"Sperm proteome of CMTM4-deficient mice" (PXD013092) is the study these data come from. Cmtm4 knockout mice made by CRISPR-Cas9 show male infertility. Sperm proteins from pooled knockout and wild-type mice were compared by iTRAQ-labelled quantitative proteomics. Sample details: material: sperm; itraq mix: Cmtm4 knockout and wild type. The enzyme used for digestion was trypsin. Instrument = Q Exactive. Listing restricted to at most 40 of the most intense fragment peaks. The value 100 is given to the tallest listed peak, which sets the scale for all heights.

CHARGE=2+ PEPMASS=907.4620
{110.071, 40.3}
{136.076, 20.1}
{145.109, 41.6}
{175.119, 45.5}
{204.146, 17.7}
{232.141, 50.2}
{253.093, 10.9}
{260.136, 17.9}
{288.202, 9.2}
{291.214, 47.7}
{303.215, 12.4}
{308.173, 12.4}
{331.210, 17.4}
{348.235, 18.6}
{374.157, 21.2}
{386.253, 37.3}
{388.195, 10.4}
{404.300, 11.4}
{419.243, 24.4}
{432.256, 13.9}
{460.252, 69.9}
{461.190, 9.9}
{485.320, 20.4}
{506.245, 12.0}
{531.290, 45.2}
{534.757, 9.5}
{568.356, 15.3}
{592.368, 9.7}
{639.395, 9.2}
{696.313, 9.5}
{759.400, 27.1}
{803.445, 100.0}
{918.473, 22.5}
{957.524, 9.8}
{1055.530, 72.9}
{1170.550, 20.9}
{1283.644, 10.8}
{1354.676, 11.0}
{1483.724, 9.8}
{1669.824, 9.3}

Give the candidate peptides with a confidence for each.
[iTRAQ4plex]-SVEALDHDGVVEMIR - 99%

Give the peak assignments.
175.119: y1
288.202: y2
419.243: y3
803.445: y7
918.473: y8
1055.530: y9
1170.550: y10
1283.644: y11
1354.676: y12
1483.724: y13
232.141: b1
331.210: b2
460.252: b3
531.290: b4
759.400: b6
506.245: b8(2+)
534.757: b9(2+)
204.146: a1
303.215: a2
432.256: a3
253.093: internal DH
110.071: imm. H
145.109: whole tag

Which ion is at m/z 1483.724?
The signal at m/z 1483.724 corresponds to y13, namely the last 13 residues (EALDHDGVVEMIR), charge 1+.